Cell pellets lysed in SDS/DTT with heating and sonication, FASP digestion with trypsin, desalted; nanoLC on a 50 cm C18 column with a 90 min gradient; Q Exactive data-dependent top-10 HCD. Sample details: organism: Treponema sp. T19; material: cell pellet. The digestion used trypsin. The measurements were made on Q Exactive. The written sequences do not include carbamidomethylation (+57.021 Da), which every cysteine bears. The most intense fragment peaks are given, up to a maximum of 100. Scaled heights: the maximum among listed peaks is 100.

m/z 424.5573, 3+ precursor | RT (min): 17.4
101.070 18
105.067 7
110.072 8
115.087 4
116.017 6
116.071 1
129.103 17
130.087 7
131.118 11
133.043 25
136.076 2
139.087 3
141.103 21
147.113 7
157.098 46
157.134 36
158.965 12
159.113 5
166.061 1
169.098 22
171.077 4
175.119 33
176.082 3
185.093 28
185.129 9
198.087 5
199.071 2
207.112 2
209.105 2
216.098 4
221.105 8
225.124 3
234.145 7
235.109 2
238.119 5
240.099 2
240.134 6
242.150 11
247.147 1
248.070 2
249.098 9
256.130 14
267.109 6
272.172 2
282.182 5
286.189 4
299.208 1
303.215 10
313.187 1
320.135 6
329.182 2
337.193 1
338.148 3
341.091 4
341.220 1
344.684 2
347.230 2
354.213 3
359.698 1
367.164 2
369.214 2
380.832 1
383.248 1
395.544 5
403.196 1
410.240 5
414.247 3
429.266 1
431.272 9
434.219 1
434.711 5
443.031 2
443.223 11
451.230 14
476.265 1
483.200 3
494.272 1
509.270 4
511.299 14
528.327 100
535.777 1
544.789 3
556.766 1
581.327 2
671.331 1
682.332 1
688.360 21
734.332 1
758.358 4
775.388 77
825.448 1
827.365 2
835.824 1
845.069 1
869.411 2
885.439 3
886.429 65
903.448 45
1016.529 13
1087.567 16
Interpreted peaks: 175.119 = y(1) +R; 303.215 = y(2) +K; 431.272 = y(3) +Q; 528.327 = y(4) +P; 688.360 = y(5) +C; 344.684 = y(5)^2; 775.388 = y(6) +S; 903.448 = y(7) +Q; 1016.529 = y(8) +L; 1087.567 = y(9) +A; 395.544 = y(10)^3 +P; 185.093 = b(2) +SP; 256.130 = b(3) +A; 369.214 = b(4) +L; 286.189 = y(2)-NH3; 414.247 = y(3)-NH3; 511.299 = y(4)-NH3; 671.331 = y(5)-NH3; 758.358 = y(6)-NH3; 885.439 = y(7)-H2O; 886.429 = y(7)-NH3; 443.223 = y(7)-H2O^2; 535.777 = y(9)-NH3^2; 238.119 = b(3)-H2O; 157.098 = a(2); 341.220 = a(4); 141.103 = PA-CO internal; 157.134 = AL-CO internal; 169.098 = PA internal; 185.129 = AL internal; 198.087 = QS-H2O internal; 216.098 = QS internal; 242.150 = LQ internal; 248.070 = SC internal; 282.182 = PAL internal; 313.187 = ALQ internal; 329.182 = LQS internal; 354.213 = PQK internal; 410.240 = PALQ internal; 101.070 = Q immonium; 133.043 = C(cam) immonium
Putative IDs: {"SPALQSCPQKR": 0.99}
Molecular formula: C52H90N18O17S; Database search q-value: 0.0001; Measured neutral mass: 1270.650 Da